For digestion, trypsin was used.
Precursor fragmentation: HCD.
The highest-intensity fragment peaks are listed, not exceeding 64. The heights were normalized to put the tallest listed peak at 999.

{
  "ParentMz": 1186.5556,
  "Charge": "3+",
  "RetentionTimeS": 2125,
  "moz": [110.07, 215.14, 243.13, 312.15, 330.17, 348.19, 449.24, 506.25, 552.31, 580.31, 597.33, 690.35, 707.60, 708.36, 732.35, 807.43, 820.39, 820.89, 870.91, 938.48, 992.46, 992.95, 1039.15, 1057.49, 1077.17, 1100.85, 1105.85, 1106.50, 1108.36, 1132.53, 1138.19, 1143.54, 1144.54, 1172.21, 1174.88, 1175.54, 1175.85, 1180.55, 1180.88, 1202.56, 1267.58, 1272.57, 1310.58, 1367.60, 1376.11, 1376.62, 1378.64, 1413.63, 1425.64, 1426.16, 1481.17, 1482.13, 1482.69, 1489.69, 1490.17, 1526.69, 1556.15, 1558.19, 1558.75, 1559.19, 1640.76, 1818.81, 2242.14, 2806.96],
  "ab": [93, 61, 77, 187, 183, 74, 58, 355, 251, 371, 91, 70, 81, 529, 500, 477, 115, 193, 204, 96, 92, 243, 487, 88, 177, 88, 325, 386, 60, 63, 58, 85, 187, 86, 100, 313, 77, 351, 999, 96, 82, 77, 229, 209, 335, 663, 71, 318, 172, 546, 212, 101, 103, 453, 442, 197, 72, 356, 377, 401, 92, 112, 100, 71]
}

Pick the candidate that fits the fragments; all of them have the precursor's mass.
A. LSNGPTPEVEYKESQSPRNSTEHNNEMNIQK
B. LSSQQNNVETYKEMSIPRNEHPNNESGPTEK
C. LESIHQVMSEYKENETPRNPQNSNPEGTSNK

Result: C, LESIHQVMSEYKENETPRNPQNSNPEGTSNK.

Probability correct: 0.99
Assigned peaks: 348.19 [y3] | 449.24 [y4] | 506.25 [y5] | 732.35 [y7] | 1175.54 [y11] | 1272.57 [y12] | 820.39 [y15++] | 870.91 [y16++] | 992.46 [y18++] | 1202.56 [y21++] | 1310.58 [y23++] | 1376.11 [y24++] | 1425.64 [y25++] | 1489.69 [y26++] | 1558.19 [y27++] | 1105.85 [y29+++] | 243.13 [b2] | 330.17 [b3] | 580.31 [b5] | 708.36 [b6] | 807.43 [b7] | 938.48 [b8] | 1143.54 [b19++] | 1413.63 [b24++] | 1526.69 [b26++] | 1367.60 [y24-NH3++] | 1481.17 [y26-NH3++] | 312.15 [b3-H2O] | 690.35 [b6-H2O] | 1640.76 [b29-NH3++] | 215.14 [a2] | 552.31 [a5] | 1180.55 [precursor-H2O+++] | 1180.88 [precursor-NH3+++] | 110.07 [imm H] | 1376.62 [y24++ 13C]